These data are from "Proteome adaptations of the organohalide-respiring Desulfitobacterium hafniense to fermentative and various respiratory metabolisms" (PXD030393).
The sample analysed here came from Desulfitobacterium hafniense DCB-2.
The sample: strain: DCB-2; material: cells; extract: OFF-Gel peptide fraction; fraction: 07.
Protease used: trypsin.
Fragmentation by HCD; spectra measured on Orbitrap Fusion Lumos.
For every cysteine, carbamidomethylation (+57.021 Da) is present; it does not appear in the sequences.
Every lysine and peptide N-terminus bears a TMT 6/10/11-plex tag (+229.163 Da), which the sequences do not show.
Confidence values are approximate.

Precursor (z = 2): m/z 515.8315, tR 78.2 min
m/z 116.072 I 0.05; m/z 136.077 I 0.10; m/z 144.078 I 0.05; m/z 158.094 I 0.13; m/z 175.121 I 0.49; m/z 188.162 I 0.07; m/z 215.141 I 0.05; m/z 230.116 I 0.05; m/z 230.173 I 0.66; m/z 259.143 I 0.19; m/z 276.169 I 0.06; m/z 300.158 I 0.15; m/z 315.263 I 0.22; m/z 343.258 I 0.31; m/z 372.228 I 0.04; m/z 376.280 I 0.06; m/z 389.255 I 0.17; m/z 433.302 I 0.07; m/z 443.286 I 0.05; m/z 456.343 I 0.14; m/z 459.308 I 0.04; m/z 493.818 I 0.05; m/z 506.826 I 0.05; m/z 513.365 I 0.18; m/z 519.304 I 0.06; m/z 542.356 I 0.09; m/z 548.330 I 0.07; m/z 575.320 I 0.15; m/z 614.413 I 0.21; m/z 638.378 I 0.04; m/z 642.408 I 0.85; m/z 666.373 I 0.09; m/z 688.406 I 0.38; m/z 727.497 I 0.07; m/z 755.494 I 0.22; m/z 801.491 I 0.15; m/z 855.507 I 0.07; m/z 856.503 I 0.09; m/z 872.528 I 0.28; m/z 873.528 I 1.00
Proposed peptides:
1) IIGEITR - 99%
Error: +9.6 ppm
Explained intensity: 65%
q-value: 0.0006
Protein: FAD linked oxidase domain protein (Dhaf_0708, B8FVY6)
Protein positions: 294-300
Organism: Desulfitobacterium hafniense
Neutral mass: 1029.648 Da
Residues whose order the peaks leave open: none
Peaks accounted for: b4 at 642.408, intact tag at 230.173, y1 at 175.121, y6 at 688.406, b1 at 343.258, a1 at 315.263, b5 at 755.494, a4 at 614.413, y2-NH3 at 259.143, b3 at 513.365, y3 at 389.255, IGE internal at 300.158, y5 at 575.320, b2 at 456.343, y1-NH3 at 158.094, a5 at 727.497, y2 at 276.169, IT internal at 215.141, precursor-H2O 2+ at 506.826, y3-NH3 at 372.228